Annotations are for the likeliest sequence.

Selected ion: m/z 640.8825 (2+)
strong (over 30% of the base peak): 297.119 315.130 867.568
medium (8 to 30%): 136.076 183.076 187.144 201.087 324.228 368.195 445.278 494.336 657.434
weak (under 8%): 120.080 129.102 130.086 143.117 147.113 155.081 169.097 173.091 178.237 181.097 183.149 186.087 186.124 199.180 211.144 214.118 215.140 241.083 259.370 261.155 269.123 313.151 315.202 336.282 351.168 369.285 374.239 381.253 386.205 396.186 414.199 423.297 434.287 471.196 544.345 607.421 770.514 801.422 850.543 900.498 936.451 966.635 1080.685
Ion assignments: 147.113 y1 +K, 261.155 y2 +N, 374.239 y3 +I, 445.278 y4 +A, 544.345 y5 +V, 657.434 y6 +L, 770.514 y7 +I, 867.568 y8 +P, 434.287 y8(2+), 966.635 y9 +V, 1080.685 y10 +N, 201.087 b2 +EA, 315.130 b3 +N, 414.199 b4 +V, 129.102 y1-H2O, 130.086 y1-NH3, 850.543 y8-NH3, 183.076 b2-H2O, 297.119 b3-H2O, 396.186 b4-H2O, 173.091 a2, 386.205 a4, 183.149 int. PI-CO, 186.087 int. AN, 186.124 int. NV-CO, 211.144 int. PI, 214.118 int. NV, 324.228 int. PIL, 423.297 int. VPIL, 494.336 int. PILVA, 607.421 int. PILVAI
Proposed peptide: EANVPILVAINK
Confidence: high
Alternatives: none
Calculated monoisotopic mass: 1279.7500 Da; Mass error: +0.4 ppm; Share of listed intensity explained: 83%; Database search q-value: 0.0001

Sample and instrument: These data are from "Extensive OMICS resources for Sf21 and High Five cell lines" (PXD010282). Species in the dataset: Spodoptera frugiperda and Trichoplusia ni. Enzyme used for proteolysis: trypsin. Charge deconvolution was applied to those fragments whose charge was readable.